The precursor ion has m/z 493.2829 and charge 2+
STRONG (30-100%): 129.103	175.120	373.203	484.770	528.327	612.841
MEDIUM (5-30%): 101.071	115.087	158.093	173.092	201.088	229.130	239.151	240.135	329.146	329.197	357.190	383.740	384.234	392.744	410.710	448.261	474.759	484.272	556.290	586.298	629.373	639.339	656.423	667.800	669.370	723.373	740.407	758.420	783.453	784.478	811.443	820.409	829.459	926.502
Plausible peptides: {"RAEQALAAR": "99%"}
PTMs: none | Formula: C40H72N16O13 | Calculated monoisotopic mass: 984.5465 Da | Precursor mass error: +4.8 ppm | Backbone bonds with an ion: 7 of 8 | Source protein: Heterodisulfide reductase, B subunit (hdrB, Q729E8) | Protein positions: 288-296 | Taxon: Nitratidesulfovibrio vulgaris | Residues the ladder does not order: Q4-A5
Annotated peaks: 484.770 = precursor-NH3 2+; 175.120 = y1; 811.443 = b8; 829.459 = y8; 740.407 = b7; 484.272 = precursor-H2O 2+; 669.370 = b6; 101.071 = imm. Q; 783.453 = a8; 556.290 = b5; 629.373 = y6; 158.093 = y1-NH3; 229.130 = y2-NH3; 329.146 = internal AEQ; 758.420 = y7; 357.190 = b3; 329.197 = a3; 723.373 = b7-NH3

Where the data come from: The study's record names Nitratidesulfovibrio vulgaris str. Hildenborough and Methanococcus maripaludis S2. Conditions of this sample: material: whole cells; medium: CCMA medium, anaerobic, 37 °C; time: stationary phase. Digest: trypsin. Tandem mass spectra were obtained on Orbitrap Exploris 480 by means of HCD fragmentation.